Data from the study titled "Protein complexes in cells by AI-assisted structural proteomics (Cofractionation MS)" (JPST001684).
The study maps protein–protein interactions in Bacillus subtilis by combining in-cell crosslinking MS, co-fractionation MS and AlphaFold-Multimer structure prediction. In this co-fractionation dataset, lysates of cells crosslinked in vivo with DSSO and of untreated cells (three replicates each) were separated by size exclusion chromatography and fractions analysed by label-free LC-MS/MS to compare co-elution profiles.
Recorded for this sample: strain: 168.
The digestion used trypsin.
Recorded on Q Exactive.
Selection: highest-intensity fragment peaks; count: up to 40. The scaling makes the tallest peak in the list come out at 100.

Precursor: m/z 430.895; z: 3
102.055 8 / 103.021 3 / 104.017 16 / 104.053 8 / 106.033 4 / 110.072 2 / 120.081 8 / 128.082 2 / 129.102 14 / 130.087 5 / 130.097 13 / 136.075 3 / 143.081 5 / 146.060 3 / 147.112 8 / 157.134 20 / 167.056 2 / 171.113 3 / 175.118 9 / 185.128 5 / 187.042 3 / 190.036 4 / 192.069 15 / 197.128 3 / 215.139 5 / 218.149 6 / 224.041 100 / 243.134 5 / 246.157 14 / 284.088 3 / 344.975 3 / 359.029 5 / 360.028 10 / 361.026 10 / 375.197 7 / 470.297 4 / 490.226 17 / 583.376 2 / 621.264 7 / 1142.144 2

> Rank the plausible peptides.
- KVIELSMDEAR (very strong, 99%)

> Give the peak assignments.
ion	m/z
E immonium	102.055
M immonium	104.053
y1	175.118
y2	246.157
y3	375.197
b4	470.297
y4	490.226
b5	583.376
y5	621.264

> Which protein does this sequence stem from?
Negative regulator of genetic competence ClpC/MecB (clpC, P37571), residues 86 to 96.

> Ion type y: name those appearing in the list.
y1, y2, y3, y4 and y5.

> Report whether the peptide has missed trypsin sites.
The enzyme failed to cut after K1, giving a count of 1.